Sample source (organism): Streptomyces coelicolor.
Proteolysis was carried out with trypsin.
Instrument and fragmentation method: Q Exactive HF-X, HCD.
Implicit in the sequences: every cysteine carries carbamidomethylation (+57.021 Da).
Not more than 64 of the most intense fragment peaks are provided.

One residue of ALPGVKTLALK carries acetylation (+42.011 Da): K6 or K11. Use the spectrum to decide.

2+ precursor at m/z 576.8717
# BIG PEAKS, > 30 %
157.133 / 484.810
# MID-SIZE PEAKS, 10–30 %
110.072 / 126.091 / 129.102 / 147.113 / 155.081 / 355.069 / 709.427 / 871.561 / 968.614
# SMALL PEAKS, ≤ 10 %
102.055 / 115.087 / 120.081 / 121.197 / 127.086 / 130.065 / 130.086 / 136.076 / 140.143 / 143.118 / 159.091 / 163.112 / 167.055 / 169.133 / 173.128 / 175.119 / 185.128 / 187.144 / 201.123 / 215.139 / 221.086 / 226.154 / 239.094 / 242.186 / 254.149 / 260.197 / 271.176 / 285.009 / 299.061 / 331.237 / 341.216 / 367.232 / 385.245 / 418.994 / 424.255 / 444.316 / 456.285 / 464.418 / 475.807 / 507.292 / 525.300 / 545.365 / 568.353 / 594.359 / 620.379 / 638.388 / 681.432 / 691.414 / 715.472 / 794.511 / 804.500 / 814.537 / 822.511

The position is K6, as in ALPGVK[Acetyl]TLALK. Putting the modification on K6 matches y1 at 147.113, y2 at 260.197 and b7 at 709.427; putting it on K11 does not.

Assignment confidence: 0.99
Assignments:
147.11	y1
260.20	y2
331.24	y3
444.32	y4
545.37	y5
715.47	y6
814.54	y7
871.56	y8
968.61	y9
484.81	y9(2+)
185.13	b2
709.43	b7
822.51	b8
129.10	y1-18
130.09	y1-17
242.19	y2-18
475.81	y9-18(2+)
691.41	b7-18
804.50	b8-18
157.13	a2
681.43	a7
794.51	a8
568.35	precursor-17(2+)
127.09	PG-28 internal
155.08	PG internal
187.14	TL-28 internal
215.14	TL internal
254.15	PGV internal
367.23	LPGV internal
385.25	K[Acetyl]TL internal
424.26	PGVK[Acetyl] internal
456.29	K[Acetyl]TLA internal
525.30	PGVK[Acetyl]T internal
638.39	PGVK[Acetyl]TL internal
126.09	imm K(ac)-17
143.12	imm K(ac)